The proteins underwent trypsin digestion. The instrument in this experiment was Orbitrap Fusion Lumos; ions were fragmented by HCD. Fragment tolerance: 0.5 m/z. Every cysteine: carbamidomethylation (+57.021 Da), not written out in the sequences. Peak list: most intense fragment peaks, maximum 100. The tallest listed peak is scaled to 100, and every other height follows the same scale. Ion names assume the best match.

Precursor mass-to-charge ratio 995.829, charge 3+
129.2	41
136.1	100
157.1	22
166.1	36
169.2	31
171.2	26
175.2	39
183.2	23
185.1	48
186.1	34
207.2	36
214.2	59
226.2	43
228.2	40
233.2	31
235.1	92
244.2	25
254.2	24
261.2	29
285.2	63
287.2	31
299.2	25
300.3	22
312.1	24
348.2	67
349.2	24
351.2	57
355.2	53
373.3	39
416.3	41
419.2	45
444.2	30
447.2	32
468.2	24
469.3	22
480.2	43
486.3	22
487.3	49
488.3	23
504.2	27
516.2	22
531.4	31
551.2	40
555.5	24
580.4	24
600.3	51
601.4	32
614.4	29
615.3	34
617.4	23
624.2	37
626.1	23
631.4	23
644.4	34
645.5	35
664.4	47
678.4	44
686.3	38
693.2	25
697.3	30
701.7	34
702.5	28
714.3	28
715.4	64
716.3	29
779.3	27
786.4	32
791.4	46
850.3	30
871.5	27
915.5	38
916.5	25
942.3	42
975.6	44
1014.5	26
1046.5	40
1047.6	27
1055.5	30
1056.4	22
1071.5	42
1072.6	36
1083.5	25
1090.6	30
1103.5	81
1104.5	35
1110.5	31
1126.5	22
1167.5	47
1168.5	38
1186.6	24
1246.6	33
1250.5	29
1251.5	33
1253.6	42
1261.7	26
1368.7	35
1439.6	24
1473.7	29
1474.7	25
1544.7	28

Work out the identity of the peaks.
351.2 = y3; 480.2 = y4; 551.2 = y5; 664.4 = y6; 779.3 = y7; 850.3 = y8; 1110.5 = y10; 1167.5 = y11; 235.1 = b2; 348.2 = b3; 419.2 = b4; 580.4 = b10++; 1246.6 = b11; 1473.7 = b14; 1253.6 = b24++; 871.5 = b8-NH3; 207.2 = a2; 136.1 = imm. Y; 1168.5 = y11 isotope; 1474.7 = b14 isotope

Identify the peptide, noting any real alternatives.
* YAIALNLERDSVGAVVM(ox)GPYADLAEGM(ox)K | secure

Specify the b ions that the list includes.
b2, b3, b4, b10, b11, b14 and b24.

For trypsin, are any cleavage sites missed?
1, C-terminal to R9.